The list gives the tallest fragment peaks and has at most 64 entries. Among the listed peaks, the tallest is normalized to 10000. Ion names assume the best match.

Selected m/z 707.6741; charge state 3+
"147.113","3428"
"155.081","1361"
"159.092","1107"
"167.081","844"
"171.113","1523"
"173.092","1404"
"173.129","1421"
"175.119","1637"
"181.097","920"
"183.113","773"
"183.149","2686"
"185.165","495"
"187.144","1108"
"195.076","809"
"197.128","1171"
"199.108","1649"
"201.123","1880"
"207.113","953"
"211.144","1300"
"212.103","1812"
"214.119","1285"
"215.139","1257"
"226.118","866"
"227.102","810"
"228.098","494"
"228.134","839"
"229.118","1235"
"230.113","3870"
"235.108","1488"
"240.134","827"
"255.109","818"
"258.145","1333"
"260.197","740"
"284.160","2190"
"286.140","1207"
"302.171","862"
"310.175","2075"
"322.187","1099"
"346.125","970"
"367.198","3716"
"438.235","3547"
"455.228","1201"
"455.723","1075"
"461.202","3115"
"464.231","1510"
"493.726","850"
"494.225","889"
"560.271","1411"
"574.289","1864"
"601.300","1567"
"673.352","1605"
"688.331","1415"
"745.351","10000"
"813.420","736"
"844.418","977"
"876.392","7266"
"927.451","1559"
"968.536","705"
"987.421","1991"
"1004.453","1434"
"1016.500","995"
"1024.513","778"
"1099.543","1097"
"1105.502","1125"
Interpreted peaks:
| m/z | ion |
|---|---|
| 147.113 | y1 |
| 155.081 | int TA-H2O |
| 171.113 | int PT-CO |
| 173.092 | int TA |
| 181.097 | int PT-H2O |
| 183.149 | a2 |
| 199.108 | int PT |
| 207.113 | int YA-CO |
| 211.144 | b2 |
| 212.103 | int TQ-H2O |
| 214.119 | int VN |
| 230.113 | int TQ |
| 235.108 | int YA |
| 310.175 | y2 |
| 367.198 | y3 |
| 438.235 | y4 |
| 461.202 | int PTFD |
| 493.726 | y9-H2O^2+ |
| 494.225 | y9-H2O^2+ isotope |
| 560.271 | int PTFDV |
| 574.289 | b5 |
| 601.300 | y5 |
| 673.352 | b6 |
| 688.331 | y6 |
| 745.351 | y7 |
| 844.418 | b8 |
| 876.392 | y8 |
| 927.451 | b9-H2O |
| 987.421 | y9-NH3 |
| 1004.453 | y9 |
| 1016.500 | b10 |
| 1099.543 | b11-H2O |
| 1105.502 | y10 |
Possible sequences:
- LPTFDVNGTATQMGSYAGYK | confident
Modifications: none | Calculated mass: 2119.9885 Da | Precursor mass error: +5.7 ppm | Share of listed intensity explained: 69% | Bonds covered: 14 of 19 | Protein match: ABC transporter, solute-binding protein (cycB_1, C7GE38) | Residues: 323-342

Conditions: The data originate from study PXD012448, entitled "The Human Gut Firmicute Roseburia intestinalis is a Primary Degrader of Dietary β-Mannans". The sample was taken from Roseburia intestinalis L1-82. The study asks how the gut Firmicute Roseburia intestinalis degrades dietary β-mannans. Cultures grown on YCFA with glucose or acetylated galactoglucomannan (AcGGM) as sole carbon source were compared by label-free proteomics of gel-fractionated proteins. Experimental condition: strain: L1-82; genome: PRJNA30005; medium: YCFA with 0.5% acetylated galactoglucomannan; time: mid-exponential phase. Protein digestion was performed with trypsin. Which instrument and fragmentation? Q Exactive and HCD.